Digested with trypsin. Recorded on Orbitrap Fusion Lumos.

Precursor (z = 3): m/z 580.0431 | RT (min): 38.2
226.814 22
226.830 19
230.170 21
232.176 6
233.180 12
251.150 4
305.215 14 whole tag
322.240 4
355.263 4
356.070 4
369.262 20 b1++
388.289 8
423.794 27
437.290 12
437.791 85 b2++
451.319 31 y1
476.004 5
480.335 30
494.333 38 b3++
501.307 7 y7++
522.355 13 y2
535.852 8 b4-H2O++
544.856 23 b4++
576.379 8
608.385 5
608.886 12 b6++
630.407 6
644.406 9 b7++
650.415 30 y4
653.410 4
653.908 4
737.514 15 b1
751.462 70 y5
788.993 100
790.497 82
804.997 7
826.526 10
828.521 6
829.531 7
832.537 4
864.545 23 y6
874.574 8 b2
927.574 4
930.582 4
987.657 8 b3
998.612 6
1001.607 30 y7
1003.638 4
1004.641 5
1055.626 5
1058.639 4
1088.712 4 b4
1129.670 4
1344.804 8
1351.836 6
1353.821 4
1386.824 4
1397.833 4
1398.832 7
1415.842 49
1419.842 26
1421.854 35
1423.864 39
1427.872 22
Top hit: (+304.21)-K(+304.21)HITAGAK(+304.21)
Confidence: secure
Backbone bonds with an ion: 6 of 7
Measured neutral mass: 1737.107 Da